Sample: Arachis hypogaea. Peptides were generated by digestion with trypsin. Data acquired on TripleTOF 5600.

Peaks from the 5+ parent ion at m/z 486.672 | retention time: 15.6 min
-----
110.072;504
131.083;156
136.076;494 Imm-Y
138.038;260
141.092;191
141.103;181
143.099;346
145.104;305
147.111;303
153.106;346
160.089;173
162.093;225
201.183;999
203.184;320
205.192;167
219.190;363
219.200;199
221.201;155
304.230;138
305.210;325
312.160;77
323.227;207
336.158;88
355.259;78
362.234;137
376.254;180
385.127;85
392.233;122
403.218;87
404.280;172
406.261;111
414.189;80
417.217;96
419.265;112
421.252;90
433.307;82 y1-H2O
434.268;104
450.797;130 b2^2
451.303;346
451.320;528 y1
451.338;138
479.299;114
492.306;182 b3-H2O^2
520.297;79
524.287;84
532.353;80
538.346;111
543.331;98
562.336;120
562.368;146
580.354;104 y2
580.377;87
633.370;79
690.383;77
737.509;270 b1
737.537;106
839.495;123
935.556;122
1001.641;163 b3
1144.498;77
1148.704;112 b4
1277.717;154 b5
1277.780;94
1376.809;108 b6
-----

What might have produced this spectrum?
(+304.21)-K(+304.21)YTFEVESADAEK(+304.21) (confident, 99%)

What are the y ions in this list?
y1 and y2.